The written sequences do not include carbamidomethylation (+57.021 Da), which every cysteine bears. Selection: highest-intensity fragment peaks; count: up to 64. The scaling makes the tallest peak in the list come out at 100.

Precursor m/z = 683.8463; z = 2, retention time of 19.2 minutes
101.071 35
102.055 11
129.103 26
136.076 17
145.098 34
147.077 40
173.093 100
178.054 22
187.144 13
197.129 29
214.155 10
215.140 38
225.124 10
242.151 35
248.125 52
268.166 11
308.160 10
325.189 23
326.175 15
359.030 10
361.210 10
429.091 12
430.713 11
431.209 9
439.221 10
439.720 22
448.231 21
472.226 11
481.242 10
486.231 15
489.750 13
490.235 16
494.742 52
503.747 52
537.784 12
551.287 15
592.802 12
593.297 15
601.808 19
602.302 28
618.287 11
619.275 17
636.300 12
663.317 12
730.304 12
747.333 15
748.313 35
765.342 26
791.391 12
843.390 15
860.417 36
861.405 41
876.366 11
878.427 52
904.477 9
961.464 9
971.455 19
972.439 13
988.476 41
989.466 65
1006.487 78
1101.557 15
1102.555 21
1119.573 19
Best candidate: QSKYEELQITAG (very strong, 99%)
Chemical formula: C59H95N15O22 | Monoisotopic mass: 1365.6776 Da | Error: +0.3 ppm | Intensity explained: 74% | Bond coverage: 6 of 11 | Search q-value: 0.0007 | Precursor neutral mass: 1365.678 Da | Residues the ladder does not order: Q1-E5, A11-G12
Assignments:
a(1)	101.07
Imm-E	102.06
Imm-Y	136.08
int. TA-CO	145.10
y(2)	147.08
int. TA	173.09
int. IT-CO	187.14
int. IT-H2O	197.13
int. LQ-CO	214.16
int. IT	215.14
int. LQ	242.15
y(3)	248.13
y(4)	361.21
b(7)-H2O++	430.71
b(7)-NH3++	431.21
b(7)++	439.72
b(4)-NH3	490.24
b(8)-H2O++	494.74
b(8)++	503.75
b(9)-H2O++	551.29
b(10)-H2O++	601.81
b(10)-NH3++	602.30
b(5)-H2O	618.29
b(5)-NH3	619.28
b(5)	636.30
b(6)-H2O	747.33
b(6)-NH3	748.31
b(6)	765.34
b(7)-H2O	860.42
b(7)-NH3	861.41
b(7)	878.43
b(8)-H2O	988.48
b(8)-NH3	989.47
b(8)	1006.49
b(9)-H2O	1101.56
b(9)	1119.57

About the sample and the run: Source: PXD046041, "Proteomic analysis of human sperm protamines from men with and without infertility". Taxonomy: Homo sapiens. The sample: material: sperm; extract: acid-extracted protamines, gel bands of protamine 1 and 2. Digestion of the proteins employed chymotrypsin. Instrument of acquisition: Orbitrap Fusion Lumos.